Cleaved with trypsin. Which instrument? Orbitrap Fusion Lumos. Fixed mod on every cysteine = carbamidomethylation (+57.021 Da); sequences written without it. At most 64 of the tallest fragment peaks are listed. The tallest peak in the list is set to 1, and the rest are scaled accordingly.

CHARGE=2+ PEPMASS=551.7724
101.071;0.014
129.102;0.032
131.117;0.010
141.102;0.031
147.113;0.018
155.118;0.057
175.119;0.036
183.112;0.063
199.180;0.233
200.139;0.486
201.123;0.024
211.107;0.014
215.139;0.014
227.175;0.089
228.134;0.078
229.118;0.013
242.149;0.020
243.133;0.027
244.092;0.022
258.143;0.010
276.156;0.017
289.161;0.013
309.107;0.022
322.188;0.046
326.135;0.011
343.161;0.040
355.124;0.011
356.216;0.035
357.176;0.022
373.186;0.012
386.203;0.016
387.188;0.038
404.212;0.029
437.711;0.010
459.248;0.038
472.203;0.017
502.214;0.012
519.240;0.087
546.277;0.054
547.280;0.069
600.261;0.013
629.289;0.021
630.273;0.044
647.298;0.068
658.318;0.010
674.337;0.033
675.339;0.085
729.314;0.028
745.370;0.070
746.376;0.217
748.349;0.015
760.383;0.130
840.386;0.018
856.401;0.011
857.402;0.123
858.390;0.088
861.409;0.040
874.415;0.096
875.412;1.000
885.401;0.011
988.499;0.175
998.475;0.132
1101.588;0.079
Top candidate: NIDLQDQEK [99%]
Backbone bonds with an ion: 8 of 8
What each peak is:
- imm. Q, 101.071
- y1-H2O, 129.102
- y1, 147.113
- a2, 200.139
- ID-CO internal, 201.123
- b2-NH3, 211.107
- b2, 228.134
- ID internal, 229.118
- LQ internal, 242.149
- QD internal, 244.092
- y2-H2O, 258.143
- y2, 276.156
- b3-NH3, 326.135
- b3, 343.161
- DLQ internal, 357.176
- y3-H2O, 386.203
- y3-NH3, 387.188
- y3, 404.212
- DLQD internal, 472.203
- y4-NH3, 502.214
- y4, 519.240
- y5-H2O, 629.289
- y5-NH3, 630.273
- y5, 647.298
- y6, 760.383
- y7-H2O, 857.402
- y7-NH3, 858.390
- y7, 875.412
- y8, 988.499